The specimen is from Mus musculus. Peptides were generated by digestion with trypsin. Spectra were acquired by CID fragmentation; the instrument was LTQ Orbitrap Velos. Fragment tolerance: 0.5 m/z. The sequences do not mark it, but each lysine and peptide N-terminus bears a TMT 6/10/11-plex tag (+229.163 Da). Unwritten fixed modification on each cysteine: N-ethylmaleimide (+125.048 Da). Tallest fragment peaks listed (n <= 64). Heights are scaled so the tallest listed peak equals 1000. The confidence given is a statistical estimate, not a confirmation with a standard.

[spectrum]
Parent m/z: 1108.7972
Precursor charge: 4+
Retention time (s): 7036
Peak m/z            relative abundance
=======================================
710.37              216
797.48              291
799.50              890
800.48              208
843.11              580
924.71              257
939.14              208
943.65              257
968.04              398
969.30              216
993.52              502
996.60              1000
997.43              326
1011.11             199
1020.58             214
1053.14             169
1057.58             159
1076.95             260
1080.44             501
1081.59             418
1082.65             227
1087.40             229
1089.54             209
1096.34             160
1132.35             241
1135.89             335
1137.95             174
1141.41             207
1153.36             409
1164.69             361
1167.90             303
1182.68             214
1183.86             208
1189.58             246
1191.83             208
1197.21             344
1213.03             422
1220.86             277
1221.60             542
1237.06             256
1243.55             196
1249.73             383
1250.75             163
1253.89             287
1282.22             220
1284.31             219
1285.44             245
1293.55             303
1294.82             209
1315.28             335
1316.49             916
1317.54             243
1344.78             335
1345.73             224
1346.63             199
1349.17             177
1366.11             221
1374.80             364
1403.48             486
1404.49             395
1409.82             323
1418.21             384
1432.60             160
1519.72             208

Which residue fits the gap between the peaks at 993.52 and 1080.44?
A difference of 86.92 is observed; it matches serine (S), residue mass 87.03.

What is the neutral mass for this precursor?
With 1.00728 as the proton mass, (m/z − 1.00728) × 4 = 4431.160 Da.

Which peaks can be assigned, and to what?
y4+ 710.37 | y5+ 797.48 | y13++ 799.50 | y16++ 968.04 | y7+ 993.52 | y17++ 996.60 | y18++ 1053.14 | y8+ 1080.44 | b7+ 1096.34 | b19++ 1135.89 | b8+ or y21++ 1153.36 | b20++ 1164.69 | y22++ 1197.21 | b21++ 1220.86 | y9+ 1243.55 | b22++ 1249.73 | y23++ 1253.89 | y24++ 1282.22 | b23++ 1293.55 | b9+ 1316.49 | b9+ isotope 1317.54 | y10+ 1344.78 | y10+ isotope 1345.73 | b24++ 1374.80 | b10+ 1403.48 | b10+ isotope 1404.49 | b25++ 1418.21

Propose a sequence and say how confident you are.
FATSCMTGYSPQLQGLSSGGLGSYSPGVTYSPVSGYNK, 99%

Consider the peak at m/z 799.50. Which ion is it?
Ion y13++ is the peak at m/z 799.50: the last 13 residues (PGVTYSPVSGYNK), charge 2+.